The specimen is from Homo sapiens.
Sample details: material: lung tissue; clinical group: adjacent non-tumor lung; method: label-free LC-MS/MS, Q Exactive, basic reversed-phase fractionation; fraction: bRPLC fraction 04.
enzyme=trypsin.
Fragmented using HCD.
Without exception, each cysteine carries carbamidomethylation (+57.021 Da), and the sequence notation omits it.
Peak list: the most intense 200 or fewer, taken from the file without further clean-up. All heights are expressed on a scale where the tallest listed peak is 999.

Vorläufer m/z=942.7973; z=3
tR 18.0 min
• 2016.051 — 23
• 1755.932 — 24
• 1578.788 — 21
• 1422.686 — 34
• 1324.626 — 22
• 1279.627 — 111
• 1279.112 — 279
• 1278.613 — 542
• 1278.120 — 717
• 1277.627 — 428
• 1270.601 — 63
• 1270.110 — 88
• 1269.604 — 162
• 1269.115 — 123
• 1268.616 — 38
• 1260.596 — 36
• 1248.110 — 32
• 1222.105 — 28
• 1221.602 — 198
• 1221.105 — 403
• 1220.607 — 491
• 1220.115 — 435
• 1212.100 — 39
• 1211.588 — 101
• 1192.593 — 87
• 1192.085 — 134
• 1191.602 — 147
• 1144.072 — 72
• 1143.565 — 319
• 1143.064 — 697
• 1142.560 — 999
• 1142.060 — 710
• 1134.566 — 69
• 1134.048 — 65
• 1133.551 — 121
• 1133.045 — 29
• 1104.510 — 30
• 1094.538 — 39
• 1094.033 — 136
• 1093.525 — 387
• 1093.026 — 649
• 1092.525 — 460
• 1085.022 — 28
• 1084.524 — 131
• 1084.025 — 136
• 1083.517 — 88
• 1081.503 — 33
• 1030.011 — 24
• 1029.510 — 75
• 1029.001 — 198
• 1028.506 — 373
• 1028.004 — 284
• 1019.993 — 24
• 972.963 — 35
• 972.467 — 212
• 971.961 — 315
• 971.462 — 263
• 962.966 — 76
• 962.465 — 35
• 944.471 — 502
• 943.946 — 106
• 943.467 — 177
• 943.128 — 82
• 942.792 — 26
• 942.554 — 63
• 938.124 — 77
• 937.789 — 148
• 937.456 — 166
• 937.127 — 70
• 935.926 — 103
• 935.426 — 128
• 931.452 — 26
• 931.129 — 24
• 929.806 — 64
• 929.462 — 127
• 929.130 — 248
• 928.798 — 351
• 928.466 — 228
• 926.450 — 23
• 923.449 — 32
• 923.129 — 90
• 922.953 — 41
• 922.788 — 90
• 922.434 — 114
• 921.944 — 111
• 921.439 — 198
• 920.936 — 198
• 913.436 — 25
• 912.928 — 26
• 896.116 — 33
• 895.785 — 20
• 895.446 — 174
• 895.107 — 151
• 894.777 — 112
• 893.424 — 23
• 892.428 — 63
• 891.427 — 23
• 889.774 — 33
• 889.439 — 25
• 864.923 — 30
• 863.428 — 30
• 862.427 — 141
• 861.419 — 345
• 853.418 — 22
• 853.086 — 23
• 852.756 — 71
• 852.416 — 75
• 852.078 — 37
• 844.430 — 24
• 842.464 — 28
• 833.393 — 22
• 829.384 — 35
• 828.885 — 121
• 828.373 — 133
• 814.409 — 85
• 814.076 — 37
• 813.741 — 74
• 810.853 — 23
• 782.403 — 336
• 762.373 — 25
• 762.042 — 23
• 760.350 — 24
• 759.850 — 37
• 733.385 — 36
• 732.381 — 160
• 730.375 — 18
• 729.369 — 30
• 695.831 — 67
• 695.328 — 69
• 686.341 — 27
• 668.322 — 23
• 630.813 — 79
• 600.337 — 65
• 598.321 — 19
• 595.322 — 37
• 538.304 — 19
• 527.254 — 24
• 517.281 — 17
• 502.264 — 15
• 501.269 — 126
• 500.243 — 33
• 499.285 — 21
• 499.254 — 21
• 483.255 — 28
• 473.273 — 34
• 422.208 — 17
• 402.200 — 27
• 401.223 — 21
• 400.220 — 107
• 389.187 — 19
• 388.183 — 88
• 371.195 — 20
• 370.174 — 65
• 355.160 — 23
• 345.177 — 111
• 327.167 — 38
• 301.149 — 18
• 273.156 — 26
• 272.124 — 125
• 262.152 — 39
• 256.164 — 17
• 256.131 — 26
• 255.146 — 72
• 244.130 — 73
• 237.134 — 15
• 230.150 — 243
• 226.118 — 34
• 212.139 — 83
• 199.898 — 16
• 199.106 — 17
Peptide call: [Carbamyl]-TKDGVVEITGKHEERQDEHGYISR (confidence 95%)
PTMs: carbamylation on the N-terminus
Elemental formula: C118H188N38O43
Calculated mass: 2825.3692 Da
Bond coverage: 20 of 23
From protein: Heat shock protein beta-1 (HSPB1, P04792)
Residues: 113-136
Organism: Homo sapiens
Measured neutral mass: 2825.370 Da
Order not fixed by the main ion series: Q16-D17, Y21-I22, S23-R24
Peaks accounted for:
mz,ion
1142.560,y_19^2+i
1278.120,y_22^2+i
1142.060,y_19^2
1143.064,y_19^2+2i
1093.026,y_18^2+i
1278.613,y_22^2+2i
1220.607,y_21^2+i
1092.525,y_18^2
1220.115,y_21^2
1277.627,y_22^2
1221.105,y_21^2+2i
1093.525,y_18^2+2i
1028.506,y_17^2+i
861.419,y_7
1143.565,y_19^2+3i
971.961,y_16^2+i
1028.004,y_17^2
1279.112,y_22^2+3i
971.462,y_16^2
972.467,y_16^2+2i
1029.001,y_17^2+2i
1221.602,y_21^2+3i
920.936,y_15^2
921.439,y_15^2+i
943.467,p^3+2i
895.446,y_23^3+2i
937.456,p-NH3^3+i
732.381,y_6
895.107,y_23^3+i
937.789,p-NH3^3+2i
1191.602,y_20^2
862.427,y_7+i
1084.025,y_18-NH3^2
1094.033,y_18^2+3i
828.373,y_13^2
1084.524,y_18-NH3^2+i
272.124,int DGV
1269.115,y_22-NH3^2
1133.551,y_19-NH3^2
894.777,y_23^3
921.944,y_15^2+2i
400.220,int KDGV
1211.588,y_21-NH3^2
1083.517,y_18-H2O^2
388.183,b_3
814.409,y_21^3+2i
943.128,p^3+i
630.813,y_10^2
938.124,p-NH3^3+3i
962.966,y_16-H2O^2+i
1029.510,y_17^2+3i
852.416,y_22^3+i
813.741,y_21^3
244.130,int KD
255.146,b_2-H2O
852.756,y_22^3+2i
937.127,p-NH3^3
695.328,y_11^2
695.831,y_11^2+i
370.174,b_3-H2O
1134.048,y_19-NH3^2+i
892.428,y_14^2
262.152,y_2
1268.616,y_22-H2O^2
814.076,y_21^3+i
595.322,y_5
759.850,y_12^2
852.078,y_22^3
1260.596,y_10
733.385,y_6+i
962.465,y_16-H2O^2
972.963,y_16^2+3i
863.428,y_7+2i
1104.510,y_9
1133.045,y_19-H2O^2
1085.022,y_18-NH3^2+2i
942.792,p^3
256.131,b_2-NH3
273.156,b_2
527.254,b_5-NH3
760.350,y_12^2+i
853.086,y_22^3+3i
401.223,int KDGV+i
895.785,y_23^3+3i
371.195,int DGVV
389.187,b_3+i
538.304,y_4
301.149,int KDG
422.208,y_7-H2O^2
256.164,int GVV